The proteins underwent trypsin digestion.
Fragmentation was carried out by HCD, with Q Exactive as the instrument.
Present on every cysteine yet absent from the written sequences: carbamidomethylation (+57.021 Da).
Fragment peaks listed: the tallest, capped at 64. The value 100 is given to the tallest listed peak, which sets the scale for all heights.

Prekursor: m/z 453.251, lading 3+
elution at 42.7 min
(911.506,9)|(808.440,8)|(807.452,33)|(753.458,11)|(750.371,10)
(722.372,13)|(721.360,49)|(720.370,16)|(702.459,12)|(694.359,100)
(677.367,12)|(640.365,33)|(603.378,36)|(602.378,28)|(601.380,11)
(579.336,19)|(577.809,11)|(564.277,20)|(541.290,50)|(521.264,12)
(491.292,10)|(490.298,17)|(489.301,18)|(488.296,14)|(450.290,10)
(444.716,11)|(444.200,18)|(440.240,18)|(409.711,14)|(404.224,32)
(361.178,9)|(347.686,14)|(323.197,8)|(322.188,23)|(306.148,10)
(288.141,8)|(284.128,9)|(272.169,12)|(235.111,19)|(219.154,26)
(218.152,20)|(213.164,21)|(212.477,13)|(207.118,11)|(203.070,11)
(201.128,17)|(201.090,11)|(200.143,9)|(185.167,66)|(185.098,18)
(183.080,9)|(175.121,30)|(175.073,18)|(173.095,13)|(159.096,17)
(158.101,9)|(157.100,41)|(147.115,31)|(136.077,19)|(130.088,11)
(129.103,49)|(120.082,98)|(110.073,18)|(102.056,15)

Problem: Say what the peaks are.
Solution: 102.056 is a1 | 110.073 is imm H | 120.082 is imm F | 173.095 is a2 | 175.121 is y1 | 183.080 is b2-18 | 201.090 is b2 | 306.148 is int(FSA) | 404.224 is y8-17^2 | 440.240 is y4 | 541.290 is y5 | 579.336 is y11^2 | 640.365 is y6 | 753.458 is y7 | 807.452 is y8-17 | 911.506 is y9

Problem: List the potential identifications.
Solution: EAVFSALVTGHAR, almost certain, 99%

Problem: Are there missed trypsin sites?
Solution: No.

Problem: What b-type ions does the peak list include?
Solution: b2.

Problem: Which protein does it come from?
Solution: Leucine-rich PPR motif-containing protein, mitochondrial (LRPPRC, P42704), residues 232 to 244.